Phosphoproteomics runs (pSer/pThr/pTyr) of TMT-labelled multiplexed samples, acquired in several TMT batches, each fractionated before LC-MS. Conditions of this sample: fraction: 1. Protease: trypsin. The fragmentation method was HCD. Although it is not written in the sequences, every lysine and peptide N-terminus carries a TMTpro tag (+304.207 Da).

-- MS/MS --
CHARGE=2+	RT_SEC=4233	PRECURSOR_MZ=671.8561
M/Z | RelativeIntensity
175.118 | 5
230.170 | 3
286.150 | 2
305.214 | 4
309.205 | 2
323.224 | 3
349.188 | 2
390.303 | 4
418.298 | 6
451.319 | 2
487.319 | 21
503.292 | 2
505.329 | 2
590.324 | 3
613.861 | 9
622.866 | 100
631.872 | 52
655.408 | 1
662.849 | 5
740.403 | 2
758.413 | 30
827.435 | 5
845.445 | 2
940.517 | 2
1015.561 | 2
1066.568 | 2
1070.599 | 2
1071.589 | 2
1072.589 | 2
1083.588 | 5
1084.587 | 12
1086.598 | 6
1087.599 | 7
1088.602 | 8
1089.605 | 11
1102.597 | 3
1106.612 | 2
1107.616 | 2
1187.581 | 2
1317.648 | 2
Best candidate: IS[+79.9663]PASSLQR
P(correct): 99%
Close rivals: n/a
PTMs: phosphorylation on S2; Molecular formula: C48[13C]7H97N14[15N]2O20P; Theoretical neutral mass: 1341.6978 Da; Mass error: -0.1 ppm; Share of listed intensity explained: 56%; Precursor neutral mass: 1341.698 Da
Fragment assignments: y1 175.118, y2-NH3 286.150, intact tag 305.214, a1 390.303, b1 418.298, b2-H3PO4 487.319, y4 503.292, y5 590.324, precursor-H3PO4 2+ 622.866, b4-H3PO4 655.408, precursor-H2O 2+ 662.849, y7-H2O 740.403, y7 758.413, y8-H3PO4 827.435